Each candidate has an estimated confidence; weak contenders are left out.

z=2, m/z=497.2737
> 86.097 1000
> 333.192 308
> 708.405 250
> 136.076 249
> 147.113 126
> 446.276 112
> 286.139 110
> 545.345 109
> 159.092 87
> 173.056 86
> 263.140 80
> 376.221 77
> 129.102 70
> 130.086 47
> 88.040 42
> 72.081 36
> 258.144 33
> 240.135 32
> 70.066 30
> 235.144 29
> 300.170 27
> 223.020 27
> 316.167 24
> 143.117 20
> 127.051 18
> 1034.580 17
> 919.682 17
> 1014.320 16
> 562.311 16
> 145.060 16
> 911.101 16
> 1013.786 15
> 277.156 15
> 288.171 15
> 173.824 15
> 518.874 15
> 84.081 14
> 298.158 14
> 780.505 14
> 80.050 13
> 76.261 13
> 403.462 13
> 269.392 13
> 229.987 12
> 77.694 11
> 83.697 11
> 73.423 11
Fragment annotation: y1 147.113; y2 333.192; y3 446.276; y4 545.345; y5 708.405; b2 173.056; b3 286.139; y1-H2O 129.102; y1-NH3 130.086; y2-NH3 316.167; a1 88.040; a2 145.060; a3 258.144; internal YV-CO 235.144; internal YV 263.140; internal LY 277.156; internal LW 300.170; internal LYV 376.221; imm V 72.081; imm K-NH3 84.081; imm L/I 86.097; imm Y 136.076; imm W 159.092
Sequences that fit:
- DGLYVLWK: almost certain
PTMs: none | Explained intensity: 88% | Source protein: YkgJ family cysteine cluster protein (NVIE_030230, A0A060HQA6) | Location: 55-62 | Precursor neutral mass: 992.533 Da | Residues the ladder does not order: D1-G2

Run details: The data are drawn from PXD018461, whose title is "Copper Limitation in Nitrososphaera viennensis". The origin of the sample is Nitrososphaera viennensis EN76. Experimental condition: strain: EN76; material: cells; treatment: copper limitation (TETA chelator); time: 13 days; extract: TRIzol protein extract. Digestion protease: trypsin. The experiment used Q Exactive Plus as its mass spectrometer. Processing: isotope clusters collapsed and converted to charge 1; other peaks left as measured.